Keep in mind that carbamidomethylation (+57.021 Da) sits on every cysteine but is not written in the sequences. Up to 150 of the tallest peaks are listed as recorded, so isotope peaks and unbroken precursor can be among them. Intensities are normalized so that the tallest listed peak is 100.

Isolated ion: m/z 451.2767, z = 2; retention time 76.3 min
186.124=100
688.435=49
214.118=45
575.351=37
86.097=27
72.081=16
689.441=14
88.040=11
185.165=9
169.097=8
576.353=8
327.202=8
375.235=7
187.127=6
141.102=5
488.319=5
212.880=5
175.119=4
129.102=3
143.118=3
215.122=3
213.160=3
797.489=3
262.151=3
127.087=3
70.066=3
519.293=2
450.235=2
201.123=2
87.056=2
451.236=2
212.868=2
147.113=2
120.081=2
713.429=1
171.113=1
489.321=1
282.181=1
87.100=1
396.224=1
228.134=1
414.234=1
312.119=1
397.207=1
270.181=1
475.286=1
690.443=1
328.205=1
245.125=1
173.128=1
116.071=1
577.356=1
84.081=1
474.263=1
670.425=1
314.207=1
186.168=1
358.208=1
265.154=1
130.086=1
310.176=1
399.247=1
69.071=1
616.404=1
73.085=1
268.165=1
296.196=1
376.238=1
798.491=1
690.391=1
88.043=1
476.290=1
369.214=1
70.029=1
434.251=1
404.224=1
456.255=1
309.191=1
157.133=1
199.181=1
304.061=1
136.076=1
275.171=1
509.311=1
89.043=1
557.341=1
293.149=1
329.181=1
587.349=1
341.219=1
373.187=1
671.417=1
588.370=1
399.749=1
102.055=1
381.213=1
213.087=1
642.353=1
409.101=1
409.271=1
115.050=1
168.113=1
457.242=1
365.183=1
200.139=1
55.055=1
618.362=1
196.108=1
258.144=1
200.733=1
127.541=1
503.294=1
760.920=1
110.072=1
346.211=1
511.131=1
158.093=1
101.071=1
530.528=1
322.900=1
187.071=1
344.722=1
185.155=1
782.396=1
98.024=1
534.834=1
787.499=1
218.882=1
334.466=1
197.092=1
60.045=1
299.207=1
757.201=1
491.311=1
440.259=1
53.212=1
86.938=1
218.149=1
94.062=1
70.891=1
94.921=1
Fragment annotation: immonium S 60.045, immonium V 72.081, immonium V isotope 73.085, immonium L/I 86.097, a1 87.056, immonium L/I isotope 87.100, y1-NH3 158.093, int. IS-CO 173.128, y1 175.119, int. VI-CO 185.165, a2 186.124, int. VI-CO isotope 186.168, a2 isotope 187.127, b2-H2O 196.108, b2-NH3 197.092, int. IS 201.123, int. VI 213.160, b2 214.118, b2 isotope 215.122, y2-NH3 245.125, y2 262.151, int. ISL-H2O 296.196, a3 299.207, b3-H2O 309.191, b3-NH3 310.176, int. ISL 314.207, b3 327.202, b3 isotope 328.205, y6^2+ 344.722, y3-NH3 358.208, y3 375.235, y3 isotope 376.238, b4-H2O 396.224, b4-NH3 397.207, b4 414.234, y4 488.319, y4 isotope 489.321, b5-H2O 509.311, y5-H2O 557.341, y5 575.351, y5 isotope 576.353, y5 2nd isotope 577.356, y6-H2O 670.425, y6 688.435, y6 isotope 689.441, y6 2nd isotope 690.443, y7 787.499
Candidate peptides:
1. NVISLLSR (99%)
PTMs: none; Precursor mass error: -0.5 ppm; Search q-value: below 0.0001; Source protein: glucan 1,3-beta-glucosidase (CNAG_02225, J9VV60); Protein's organism: Cryptococcus neoformans; Measured neutral mass: 900.539 Da

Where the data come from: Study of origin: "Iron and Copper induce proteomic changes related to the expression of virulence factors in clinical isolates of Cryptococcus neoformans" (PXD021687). Species of origin: Cryptococcus neoformans VNI. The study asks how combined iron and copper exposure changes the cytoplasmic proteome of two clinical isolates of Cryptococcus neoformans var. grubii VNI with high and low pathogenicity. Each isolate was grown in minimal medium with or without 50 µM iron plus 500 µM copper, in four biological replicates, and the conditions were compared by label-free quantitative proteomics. Cells were broken by bead beating in lysis buffer and the cytoplasmic extract was cleaned on a concentrator gel. Proteins were reduced, alkylated and digested in-gel with trypsin. Label-free nanoLC-MS/MS was run on an EASY-nLC1000 with a Q Exactive HF. Sample details: strain: clinical isolate 2807 (VNI); material: cytoplasmic protein extract of yeast cells; medium: minimal medium. The sample was digested using trypsin. MS/MS acquired on Q Exactive HF.